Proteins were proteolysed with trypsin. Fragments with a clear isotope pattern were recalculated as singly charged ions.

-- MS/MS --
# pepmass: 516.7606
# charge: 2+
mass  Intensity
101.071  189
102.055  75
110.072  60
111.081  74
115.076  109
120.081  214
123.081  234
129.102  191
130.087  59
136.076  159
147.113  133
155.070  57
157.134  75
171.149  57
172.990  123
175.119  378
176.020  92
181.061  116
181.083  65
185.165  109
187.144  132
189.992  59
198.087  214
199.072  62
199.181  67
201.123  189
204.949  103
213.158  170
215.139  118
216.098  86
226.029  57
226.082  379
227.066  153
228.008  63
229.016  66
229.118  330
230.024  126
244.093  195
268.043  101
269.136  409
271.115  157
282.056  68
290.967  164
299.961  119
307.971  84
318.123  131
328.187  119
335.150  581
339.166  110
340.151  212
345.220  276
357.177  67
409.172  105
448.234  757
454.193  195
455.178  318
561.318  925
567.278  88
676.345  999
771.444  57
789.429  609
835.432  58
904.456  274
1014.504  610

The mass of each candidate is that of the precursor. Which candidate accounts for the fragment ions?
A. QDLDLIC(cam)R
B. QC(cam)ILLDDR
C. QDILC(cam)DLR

(A)
Ion matches (b and y): 9 for A, 2 for B and 6 for C.

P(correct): 99%
Labelled peaks:
- 101.07: a1
- 175.12: y1
- 201.12: int(DL-CO)
- 216.10: a2
- 226.08: b2-H2O
- 227.07: b2-NH3
- 229.12: int(DL)
- 244.09: b2
- 318.12: y2-NH3
- 335.15: y2
- 339.17: b3-H2O
- 340.15: b3-NH3
- 357.18: b3
- 448.23: y3
- 454.19: b4-H2O
- 455.18: b4-NH3
- 561.32: y4
- 567.28: b5-H2O
- 676.35: y5
- 789.43: y6
- 904.46: y7